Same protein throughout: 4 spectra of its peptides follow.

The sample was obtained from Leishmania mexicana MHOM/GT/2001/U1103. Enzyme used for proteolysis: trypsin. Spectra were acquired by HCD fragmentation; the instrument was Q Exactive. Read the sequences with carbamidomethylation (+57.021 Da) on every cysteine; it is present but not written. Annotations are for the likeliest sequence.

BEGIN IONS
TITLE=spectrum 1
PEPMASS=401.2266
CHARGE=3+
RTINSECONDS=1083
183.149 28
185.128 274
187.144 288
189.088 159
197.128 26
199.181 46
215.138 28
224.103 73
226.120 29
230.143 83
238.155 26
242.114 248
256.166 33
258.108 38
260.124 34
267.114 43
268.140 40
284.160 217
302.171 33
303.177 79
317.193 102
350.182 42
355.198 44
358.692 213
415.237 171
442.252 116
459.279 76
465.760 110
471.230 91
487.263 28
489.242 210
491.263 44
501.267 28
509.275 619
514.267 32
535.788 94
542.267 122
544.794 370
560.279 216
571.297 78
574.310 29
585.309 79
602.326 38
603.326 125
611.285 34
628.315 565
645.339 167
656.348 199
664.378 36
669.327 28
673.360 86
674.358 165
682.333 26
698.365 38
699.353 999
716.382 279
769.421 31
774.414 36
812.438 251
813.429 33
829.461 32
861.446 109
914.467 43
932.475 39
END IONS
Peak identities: 185.128 b2; 187.144 internal TI-CO; 189.088 internal ST; 197.128 internal TI-H2O; 215.138 internal TI; 230.143 y3(2+); 242.114 internal AST-H2O; 258.108 internal EQ; 260.124 internal AST; 284.160 internal STI-H2O; 302.171 internal STI; 350.182 y6-NH3(2+); 355.198 b4-H2O; 358.692 y6(2+); 415.237 y7(2+); 442.252 y3-NH3; 459.279 y3; 465.760 y8(2+); 471.230 internal GEQR; 509.275 y9(2+); 535.788 y10-H2O(2+); 544.794 y10(2+); 571.297 y4-NH3; 628.315 y5-NH3; 645.339 y5; 698.365 y6-H2O; 699.353 y6-NH3; 716.382 y6; 812.438 y7-NH3; 829.461 y7
First choice: LASTIAGEQRR (0.99)

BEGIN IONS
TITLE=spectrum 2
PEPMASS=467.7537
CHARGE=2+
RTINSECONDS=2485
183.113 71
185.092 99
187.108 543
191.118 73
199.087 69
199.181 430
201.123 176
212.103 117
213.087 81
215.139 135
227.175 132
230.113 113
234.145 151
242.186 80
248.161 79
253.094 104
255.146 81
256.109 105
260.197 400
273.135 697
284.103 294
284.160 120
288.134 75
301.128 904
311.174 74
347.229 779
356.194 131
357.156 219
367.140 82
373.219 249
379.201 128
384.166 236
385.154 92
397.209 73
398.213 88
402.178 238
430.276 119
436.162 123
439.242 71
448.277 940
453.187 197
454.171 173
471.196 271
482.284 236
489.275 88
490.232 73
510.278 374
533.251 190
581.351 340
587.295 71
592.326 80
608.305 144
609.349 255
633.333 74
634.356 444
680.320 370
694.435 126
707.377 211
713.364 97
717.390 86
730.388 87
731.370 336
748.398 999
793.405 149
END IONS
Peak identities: 187.108 b2; 242.186 y2-H2O; 260.197 y2; 347.229 y3; 384.166 internal NWT-H2O; 402.178 internal NWT; 448.277 y4; 634.356 y5; 730.388 y6-H2O; 731.370 y6-NH3; 748.398 y6
First choice: SVNWTSLK (0.99)

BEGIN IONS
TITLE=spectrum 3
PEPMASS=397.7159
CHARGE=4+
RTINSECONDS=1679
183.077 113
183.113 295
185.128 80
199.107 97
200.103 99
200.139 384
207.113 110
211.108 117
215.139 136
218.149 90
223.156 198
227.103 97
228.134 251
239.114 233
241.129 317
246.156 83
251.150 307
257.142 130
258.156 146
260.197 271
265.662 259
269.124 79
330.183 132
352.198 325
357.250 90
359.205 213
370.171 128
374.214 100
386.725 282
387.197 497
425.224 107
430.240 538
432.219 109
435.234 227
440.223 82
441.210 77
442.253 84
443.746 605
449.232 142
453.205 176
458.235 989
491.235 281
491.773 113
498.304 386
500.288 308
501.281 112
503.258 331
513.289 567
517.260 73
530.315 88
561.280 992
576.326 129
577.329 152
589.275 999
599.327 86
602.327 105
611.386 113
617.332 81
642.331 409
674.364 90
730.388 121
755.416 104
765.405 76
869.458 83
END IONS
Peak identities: 200.103 internal AQ; 200.139 internal LN-CO; 228.134 internal LN; 241.129 b2-NH3; 258.156 b2; 265.662 y4(2+); 330.183 y5(2+); 359.205 a3; 370.171 b3-NH3; 386.725 y6(2+); 387.197 b3; 430.240 a4; 435.234 y7-NH3(2+); 440.223 b4-H2O; 441.210 b4-NH3; 442.253 y3-NH3; 443.746 y7(2+); 458.235 b4; 491.773 y8-NH3(2+); 500.288 y8(2+); 513.289 y4-NH3; 530.315 y4; 561.280 a5; 589.275 b5; 642.331 y5-NH3; 755.416 y6-NH3; 869.458 y7-NH3
First choice: TREAMLNLEAQRR (0.99)

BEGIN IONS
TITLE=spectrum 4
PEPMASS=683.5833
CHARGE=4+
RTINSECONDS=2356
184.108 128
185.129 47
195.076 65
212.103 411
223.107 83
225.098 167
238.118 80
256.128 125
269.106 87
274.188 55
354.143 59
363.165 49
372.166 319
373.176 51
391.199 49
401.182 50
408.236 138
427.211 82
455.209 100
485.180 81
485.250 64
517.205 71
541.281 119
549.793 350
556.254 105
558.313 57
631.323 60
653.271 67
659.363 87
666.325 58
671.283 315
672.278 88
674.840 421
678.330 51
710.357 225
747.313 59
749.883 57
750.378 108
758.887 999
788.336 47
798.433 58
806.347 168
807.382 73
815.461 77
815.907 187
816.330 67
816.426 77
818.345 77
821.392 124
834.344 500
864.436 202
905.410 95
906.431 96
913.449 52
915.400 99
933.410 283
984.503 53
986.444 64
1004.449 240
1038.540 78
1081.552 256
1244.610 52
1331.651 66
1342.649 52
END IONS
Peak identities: 184.108 internal PN-CO; 212.103 internal PN; 238.118 internal PAS-H2O; 256.128 internal PAS; 269.106 internal MH; 274.188 y2; 354.143 internal HTD; 408.236 y6(2+); 427.211 a4; 455.209 b4; 485.180 internal MHTD; 485.250 internal THFV; 517.205 internal HTDY; 541.281 y4-NH3; 549.793 y9(2+); 556.254 b5; 558.313 y4; 631.323 y10(2+); 653.271 b6-H2O; 659.363 y5; 666.325 y11-NH3(2+); 671.283 b6; 674.840 y11(2+); 678.330 internal PADRTH; 710.357 y12(2+); 749.883 y13-H2O(2+); 750.378 y13-NH3(2+); 758.887 y13(2+); 798.433 y6-NH3; 806.347 a7; 815.461 y6; 815.907 y14(2+); 816.330 b7-H2O; 834.344 b7; 864.436 y15(2+); 915.400 b8-H2O; 933.410 b8; 984.503 y8-NH3; 986.444 b9-H2O; 1004.449 b9; 1081.552 y9-NH3; 1244.610 y10-NH3; 1331.651 y11-NH3
First choice: SVMHTDYVAPNPASYPADRTHFVR (0.99)

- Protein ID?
  Uncharacterized protein (LMXM_32_2240, E9B463).

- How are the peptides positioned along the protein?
  SVMHTDYVAPNPASYPADRTHFVR (138-161), SVNWTSLK (162-169), TREAMLNLEAQRR (170-182), LASTIAGEQRR (195-205).

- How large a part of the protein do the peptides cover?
  They account for 56 of the protein's 311 residues (18%).